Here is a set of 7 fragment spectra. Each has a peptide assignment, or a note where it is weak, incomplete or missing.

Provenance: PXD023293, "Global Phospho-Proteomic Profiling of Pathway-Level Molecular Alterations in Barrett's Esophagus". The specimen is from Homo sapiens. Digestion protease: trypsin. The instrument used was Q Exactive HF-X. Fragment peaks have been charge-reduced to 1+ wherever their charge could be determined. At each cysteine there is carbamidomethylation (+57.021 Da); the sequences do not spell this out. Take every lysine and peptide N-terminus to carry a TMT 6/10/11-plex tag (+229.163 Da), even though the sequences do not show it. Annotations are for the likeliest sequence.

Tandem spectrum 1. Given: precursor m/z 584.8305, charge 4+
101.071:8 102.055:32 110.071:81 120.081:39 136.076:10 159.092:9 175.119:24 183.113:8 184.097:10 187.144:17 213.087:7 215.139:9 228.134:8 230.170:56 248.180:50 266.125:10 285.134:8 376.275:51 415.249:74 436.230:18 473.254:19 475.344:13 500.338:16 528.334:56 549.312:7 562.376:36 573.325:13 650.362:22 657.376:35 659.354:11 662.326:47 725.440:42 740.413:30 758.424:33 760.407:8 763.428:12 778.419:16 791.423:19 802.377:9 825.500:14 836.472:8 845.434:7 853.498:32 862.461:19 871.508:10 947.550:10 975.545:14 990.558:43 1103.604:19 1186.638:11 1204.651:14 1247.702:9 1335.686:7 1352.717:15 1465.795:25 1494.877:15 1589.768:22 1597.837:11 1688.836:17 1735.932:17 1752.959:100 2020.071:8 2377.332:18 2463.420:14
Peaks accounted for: no assignments
Peptide matches: no reliable match

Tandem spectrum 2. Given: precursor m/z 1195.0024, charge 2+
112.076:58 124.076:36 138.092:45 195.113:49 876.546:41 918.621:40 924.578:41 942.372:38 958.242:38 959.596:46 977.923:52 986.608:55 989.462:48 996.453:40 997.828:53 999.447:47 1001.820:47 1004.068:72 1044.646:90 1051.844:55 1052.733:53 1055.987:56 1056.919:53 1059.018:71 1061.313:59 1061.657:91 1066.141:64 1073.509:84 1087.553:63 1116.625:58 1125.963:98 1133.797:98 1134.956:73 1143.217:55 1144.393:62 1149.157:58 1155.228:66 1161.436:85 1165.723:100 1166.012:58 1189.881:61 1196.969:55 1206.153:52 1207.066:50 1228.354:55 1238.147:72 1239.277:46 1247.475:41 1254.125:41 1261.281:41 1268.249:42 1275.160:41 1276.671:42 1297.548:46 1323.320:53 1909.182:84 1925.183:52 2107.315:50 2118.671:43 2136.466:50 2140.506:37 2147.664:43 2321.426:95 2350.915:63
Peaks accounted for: no assignments
Peptide matches: unidentified

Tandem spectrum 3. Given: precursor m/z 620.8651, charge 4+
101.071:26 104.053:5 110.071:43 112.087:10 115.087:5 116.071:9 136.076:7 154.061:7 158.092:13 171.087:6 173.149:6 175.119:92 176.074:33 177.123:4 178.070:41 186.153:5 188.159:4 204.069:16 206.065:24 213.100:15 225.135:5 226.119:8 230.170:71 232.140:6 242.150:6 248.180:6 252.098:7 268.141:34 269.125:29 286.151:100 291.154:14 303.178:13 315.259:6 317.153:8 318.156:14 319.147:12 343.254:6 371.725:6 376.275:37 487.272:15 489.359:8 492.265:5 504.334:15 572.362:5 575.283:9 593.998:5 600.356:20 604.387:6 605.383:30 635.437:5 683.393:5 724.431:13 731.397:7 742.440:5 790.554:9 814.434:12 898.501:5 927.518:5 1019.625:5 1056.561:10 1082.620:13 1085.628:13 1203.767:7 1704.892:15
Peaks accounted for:
tag ion	230.170
y1	376.275
y2	489.359
y3	604.387
y14^2	1082.620
b5	1203.767
Peptide matches:
1. SKGKDSLSDDGVDLK (strong)
Monoisotopic mass: 2479.4305 Da

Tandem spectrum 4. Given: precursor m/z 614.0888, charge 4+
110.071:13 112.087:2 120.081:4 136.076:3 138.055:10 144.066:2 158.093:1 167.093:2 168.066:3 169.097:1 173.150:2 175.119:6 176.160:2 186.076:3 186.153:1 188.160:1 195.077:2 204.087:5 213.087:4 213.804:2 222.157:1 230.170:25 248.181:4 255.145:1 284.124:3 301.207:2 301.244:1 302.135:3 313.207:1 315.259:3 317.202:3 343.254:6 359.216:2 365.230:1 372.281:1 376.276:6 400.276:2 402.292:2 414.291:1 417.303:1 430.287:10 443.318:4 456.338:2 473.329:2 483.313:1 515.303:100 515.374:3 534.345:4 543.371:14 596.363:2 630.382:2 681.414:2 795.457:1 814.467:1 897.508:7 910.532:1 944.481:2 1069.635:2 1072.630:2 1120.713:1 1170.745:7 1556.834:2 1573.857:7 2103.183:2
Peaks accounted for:
imm H	110.071
imm R-17	112.087
y1-17	158.093
y1	175.119
tag ion	230.170
b1	359.216
y5	543.371
y6	630.382
y10	1072.630
Peptide matches:
1. ECERILHDVELLSSLALAR (weak)

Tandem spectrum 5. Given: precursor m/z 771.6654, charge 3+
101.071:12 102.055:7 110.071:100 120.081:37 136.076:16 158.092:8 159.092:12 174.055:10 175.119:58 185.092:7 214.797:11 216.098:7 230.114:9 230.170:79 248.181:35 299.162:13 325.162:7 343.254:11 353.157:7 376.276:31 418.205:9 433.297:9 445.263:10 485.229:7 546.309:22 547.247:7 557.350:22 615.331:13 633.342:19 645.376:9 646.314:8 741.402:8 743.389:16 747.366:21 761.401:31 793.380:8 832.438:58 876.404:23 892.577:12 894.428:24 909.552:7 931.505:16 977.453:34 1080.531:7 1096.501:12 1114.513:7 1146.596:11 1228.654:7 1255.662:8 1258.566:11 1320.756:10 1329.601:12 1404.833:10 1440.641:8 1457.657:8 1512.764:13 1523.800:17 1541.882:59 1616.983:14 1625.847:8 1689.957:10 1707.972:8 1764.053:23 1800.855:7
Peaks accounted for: no assignments
Peptide matches: no peptide assigned

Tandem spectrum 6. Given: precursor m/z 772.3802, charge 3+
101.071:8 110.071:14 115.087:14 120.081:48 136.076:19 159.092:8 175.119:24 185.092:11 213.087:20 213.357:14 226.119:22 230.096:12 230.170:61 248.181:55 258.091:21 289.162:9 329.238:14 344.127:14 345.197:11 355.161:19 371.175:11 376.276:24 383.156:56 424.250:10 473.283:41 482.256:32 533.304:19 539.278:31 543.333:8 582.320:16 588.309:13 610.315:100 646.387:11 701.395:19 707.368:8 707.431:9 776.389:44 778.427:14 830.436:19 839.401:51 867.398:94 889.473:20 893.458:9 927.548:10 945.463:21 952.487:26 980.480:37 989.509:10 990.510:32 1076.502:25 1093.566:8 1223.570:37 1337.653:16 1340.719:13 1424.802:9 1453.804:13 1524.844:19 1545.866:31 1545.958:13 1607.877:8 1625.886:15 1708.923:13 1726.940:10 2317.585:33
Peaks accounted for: no assignments
Peptide matches: no confident match

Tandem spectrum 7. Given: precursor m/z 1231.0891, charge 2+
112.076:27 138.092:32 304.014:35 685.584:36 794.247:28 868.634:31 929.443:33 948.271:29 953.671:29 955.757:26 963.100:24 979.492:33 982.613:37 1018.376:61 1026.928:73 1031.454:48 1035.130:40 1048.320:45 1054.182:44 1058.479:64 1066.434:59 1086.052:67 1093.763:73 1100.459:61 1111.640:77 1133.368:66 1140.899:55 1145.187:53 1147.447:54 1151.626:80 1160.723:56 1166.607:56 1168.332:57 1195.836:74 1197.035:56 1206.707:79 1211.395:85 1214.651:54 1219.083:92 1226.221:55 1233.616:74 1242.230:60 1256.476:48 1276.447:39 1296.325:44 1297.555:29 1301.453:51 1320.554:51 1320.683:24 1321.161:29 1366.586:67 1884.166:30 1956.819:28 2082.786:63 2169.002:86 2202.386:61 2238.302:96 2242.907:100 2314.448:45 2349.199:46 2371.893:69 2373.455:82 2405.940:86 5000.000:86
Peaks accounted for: no assignments
Peptide matches: not identified